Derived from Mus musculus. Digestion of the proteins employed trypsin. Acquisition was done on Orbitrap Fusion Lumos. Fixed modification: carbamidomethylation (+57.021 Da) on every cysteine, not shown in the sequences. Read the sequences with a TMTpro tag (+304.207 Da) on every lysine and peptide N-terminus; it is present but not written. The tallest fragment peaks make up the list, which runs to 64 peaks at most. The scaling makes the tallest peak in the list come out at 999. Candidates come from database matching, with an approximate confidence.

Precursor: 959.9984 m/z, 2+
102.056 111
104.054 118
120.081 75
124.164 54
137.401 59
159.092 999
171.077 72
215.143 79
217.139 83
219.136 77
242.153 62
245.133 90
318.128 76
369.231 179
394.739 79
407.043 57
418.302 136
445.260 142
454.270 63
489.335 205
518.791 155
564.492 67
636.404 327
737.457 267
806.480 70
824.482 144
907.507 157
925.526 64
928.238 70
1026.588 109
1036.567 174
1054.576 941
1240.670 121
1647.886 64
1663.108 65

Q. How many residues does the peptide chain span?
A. 14 residues long.

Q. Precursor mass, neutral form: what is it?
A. 1917.982 Da, which is the difference m/z − 1.00728 multiplied by 2.

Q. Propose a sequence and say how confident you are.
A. {"LAFTSTEWMLESTV": "confident"}

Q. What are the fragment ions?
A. imm W 159.092, b7 1054.576, b3 636.404, b4 737.457, b2 489.335, b7-H2O 1036.567, b6-H2O 907.507, b5 824.482, b1 418.302, b8 1240.670, imm M 104.054, imm E 102.056, a7 1026.588, internal ML 245.133, internal ML-CO 217.139, y2 219.136, internal WM 318.128, imm F 120.081, b5-H2O 806.480, b6 925.526